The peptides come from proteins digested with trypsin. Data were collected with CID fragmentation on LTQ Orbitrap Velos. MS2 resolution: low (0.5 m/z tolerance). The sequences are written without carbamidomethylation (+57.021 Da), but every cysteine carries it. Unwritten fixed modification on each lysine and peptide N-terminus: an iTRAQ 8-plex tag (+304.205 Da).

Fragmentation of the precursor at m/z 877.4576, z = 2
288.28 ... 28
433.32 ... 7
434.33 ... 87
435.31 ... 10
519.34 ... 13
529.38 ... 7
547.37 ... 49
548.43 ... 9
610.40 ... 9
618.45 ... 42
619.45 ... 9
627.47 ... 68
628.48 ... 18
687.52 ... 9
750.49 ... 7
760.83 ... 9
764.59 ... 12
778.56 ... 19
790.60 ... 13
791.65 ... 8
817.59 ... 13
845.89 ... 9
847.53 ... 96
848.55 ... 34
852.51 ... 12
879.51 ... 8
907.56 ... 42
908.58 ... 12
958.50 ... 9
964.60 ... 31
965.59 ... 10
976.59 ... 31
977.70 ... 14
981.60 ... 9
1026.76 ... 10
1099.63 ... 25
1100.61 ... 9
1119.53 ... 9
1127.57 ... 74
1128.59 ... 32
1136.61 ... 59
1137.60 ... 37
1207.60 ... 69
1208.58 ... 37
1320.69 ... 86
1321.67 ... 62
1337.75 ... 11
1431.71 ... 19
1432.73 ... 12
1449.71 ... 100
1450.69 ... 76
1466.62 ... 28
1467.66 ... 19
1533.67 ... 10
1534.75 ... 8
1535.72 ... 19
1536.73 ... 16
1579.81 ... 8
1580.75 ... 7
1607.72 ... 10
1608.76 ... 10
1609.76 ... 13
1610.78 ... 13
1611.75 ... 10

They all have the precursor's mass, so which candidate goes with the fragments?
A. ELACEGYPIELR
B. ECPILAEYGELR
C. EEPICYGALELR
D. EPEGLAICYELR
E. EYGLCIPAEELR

A, ELACEGYPIELR. How many b and y ions match? 18 for A, 6 for B, 8 for C, 8 for D and 9 for E.

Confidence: 0.99
Fragment annotation:
288.28: y2
627.47: y5
790.60: y6
847.53: y7
976.59: y8
1136.61: y9
1207.60: y10
1320.69: y11
434.33: b1
547.37: b2
618.45: b3
778.56: b4
907.56: b5
964.60: b6
1127.57: b7
1337.75: b9
1579.81: b11
610.40: y5-NH3
958.50: y8-H2O
1119.53: y9-NH3
529.38: b2-H2O
519.34: a2
750.49: a4
879.51: a5
1099.63: a7
435.31: b1 13C
548.43: b2 13C
619.45: b3 13C
628.48: y5 13C
791.65: y6 13C
848.55: y7 13C
908.58: b5 13C
965.59: b6 13C
977.70: y8 13C
1128.59: b7 13C
1137.60: y9 13C
1208.58: y10 13C
1321.67: y11 13C
1580.75: b11 13C